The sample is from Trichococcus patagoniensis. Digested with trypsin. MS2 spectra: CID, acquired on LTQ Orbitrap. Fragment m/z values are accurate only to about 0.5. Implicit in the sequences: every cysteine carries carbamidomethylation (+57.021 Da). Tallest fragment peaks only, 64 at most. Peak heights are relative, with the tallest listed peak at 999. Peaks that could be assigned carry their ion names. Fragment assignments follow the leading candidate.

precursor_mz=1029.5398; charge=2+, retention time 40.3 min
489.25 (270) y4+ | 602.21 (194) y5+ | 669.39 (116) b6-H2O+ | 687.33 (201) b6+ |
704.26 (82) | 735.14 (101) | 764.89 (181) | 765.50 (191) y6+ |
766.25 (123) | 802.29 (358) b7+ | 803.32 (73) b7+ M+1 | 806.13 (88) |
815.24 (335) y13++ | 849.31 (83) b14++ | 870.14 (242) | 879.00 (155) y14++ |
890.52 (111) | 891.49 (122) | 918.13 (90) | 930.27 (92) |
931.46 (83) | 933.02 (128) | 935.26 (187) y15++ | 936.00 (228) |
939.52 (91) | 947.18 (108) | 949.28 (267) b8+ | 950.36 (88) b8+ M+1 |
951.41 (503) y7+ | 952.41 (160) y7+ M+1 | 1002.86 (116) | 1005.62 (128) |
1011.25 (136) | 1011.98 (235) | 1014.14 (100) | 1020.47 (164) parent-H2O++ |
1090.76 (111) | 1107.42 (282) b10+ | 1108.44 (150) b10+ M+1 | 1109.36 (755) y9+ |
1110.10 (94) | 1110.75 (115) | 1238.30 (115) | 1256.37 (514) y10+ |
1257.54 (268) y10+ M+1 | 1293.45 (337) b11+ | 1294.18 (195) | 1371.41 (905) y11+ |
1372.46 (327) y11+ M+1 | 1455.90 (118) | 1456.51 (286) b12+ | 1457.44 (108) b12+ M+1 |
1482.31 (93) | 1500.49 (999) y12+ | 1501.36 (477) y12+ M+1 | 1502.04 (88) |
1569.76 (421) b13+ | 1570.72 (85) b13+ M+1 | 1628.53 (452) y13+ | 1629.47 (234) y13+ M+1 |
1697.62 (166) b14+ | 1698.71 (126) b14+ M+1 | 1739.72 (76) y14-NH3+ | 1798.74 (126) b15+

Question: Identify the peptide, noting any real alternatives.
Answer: STLQKEDFSAWYIQTIK
Certainty: 99%

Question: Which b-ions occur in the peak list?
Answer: b6, b7, b8, b10, b11, b12, b13, b14 and b15.